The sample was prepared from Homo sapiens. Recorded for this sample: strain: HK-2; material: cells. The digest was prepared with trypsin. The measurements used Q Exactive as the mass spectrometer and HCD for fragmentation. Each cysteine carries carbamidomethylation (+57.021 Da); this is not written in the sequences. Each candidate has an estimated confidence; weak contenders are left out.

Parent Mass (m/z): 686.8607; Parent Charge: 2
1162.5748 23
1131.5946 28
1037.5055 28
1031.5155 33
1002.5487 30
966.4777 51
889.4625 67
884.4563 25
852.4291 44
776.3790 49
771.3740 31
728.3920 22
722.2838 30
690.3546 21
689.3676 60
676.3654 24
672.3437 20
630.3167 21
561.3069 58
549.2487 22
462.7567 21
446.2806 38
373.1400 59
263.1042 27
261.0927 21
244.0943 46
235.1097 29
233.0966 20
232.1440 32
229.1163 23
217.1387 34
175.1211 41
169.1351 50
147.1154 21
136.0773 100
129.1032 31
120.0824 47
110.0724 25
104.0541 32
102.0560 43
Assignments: 104.05 imm. M; 120.08 imm. F; 129.10 y1-H2O; 147.12 y1; 630.32 y11^2; 689.37 b6; 771.37 y7; 884.46 y8; 1031.52 y9; 1162.57 y10
Hits:
  LPMFLSDNPNPK, probability 0.99
Formula: C62H97N15O18S | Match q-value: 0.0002 | Species: Homo sapiens | Measured neutral mass: 1371.707 Da